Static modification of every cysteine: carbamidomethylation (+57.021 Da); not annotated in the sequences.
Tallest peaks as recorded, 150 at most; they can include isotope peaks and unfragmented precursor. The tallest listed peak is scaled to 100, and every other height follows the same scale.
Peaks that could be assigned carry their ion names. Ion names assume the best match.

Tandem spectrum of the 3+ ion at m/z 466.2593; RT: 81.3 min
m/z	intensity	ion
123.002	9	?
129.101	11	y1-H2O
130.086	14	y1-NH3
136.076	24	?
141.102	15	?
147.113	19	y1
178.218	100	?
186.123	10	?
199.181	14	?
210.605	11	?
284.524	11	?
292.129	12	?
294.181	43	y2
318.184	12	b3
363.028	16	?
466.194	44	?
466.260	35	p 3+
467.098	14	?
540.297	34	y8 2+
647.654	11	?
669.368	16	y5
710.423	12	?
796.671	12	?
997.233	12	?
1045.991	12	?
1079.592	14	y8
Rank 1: LGFPAK[GG]FLDFK 90%
Calculated mass: 1395.7551 Da
Mass error: +0.7 ppm
Bonds covered: 4 of 10
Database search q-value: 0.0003
Species: Homo sapiens
Measured neutral mass: 1395.756 Da

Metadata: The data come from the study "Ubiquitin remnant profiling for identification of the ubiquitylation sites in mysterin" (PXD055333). Species: Homo sapiens. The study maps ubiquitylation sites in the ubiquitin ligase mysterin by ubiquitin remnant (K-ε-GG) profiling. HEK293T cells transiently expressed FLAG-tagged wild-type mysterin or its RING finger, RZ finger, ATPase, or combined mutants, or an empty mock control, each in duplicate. The proteins had been digested by trypsin. For these measurements the instrument was Orbitrap Fusion Lumos and fragmentation was done by HCD.